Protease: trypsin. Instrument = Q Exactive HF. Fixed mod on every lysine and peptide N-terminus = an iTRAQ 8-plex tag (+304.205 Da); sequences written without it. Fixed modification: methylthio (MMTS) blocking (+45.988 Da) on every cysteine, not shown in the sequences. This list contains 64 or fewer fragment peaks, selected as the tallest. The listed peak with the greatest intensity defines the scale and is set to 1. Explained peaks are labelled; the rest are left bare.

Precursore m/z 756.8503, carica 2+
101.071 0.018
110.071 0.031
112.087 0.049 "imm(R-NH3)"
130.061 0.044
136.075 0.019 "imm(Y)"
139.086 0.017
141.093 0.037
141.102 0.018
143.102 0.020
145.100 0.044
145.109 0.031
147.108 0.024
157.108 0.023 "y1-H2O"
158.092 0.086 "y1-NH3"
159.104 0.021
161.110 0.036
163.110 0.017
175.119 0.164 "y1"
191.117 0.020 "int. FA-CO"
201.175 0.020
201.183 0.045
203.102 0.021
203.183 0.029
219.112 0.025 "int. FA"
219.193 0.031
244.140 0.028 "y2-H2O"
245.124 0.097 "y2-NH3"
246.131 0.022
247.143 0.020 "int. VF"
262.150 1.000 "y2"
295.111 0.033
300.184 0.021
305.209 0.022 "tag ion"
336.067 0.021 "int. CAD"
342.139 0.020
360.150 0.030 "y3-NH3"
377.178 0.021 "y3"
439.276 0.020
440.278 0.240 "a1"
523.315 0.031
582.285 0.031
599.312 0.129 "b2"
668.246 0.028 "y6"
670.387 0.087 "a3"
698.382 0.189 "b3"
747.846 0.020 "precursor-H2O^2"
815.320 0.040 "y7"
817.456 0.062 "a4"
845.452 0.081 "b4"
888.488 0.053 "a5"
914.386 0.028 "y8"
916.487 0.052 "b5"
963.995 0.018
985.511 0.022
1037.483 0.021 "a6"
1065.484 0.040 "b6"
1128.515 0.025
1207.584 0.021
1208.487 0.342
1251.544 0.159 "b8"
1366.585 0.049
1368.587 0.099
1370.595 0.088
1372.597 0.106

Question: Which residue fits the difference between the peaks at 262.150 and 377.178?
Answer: The separation is 115.028, consistent with aspartate (D) at residue mass 115.027.

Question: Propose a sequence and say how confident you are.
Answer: YMVFACADSR
Probability correct: 0.99
Other candidates: none in contention

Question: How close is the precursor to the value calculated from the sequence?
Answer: Error in ppm: -1.1 (calculated m/z 756.8512).

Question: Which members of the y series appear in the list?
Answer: y1, y2, y3, y6, y7 and y8.

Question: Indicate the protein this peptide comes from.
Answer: Carbonic anhydrase (CFC21_035559, A0A9R1F6H0), residues 95 to 104; the same sequence is also encoded elsewhere (other genes: 11).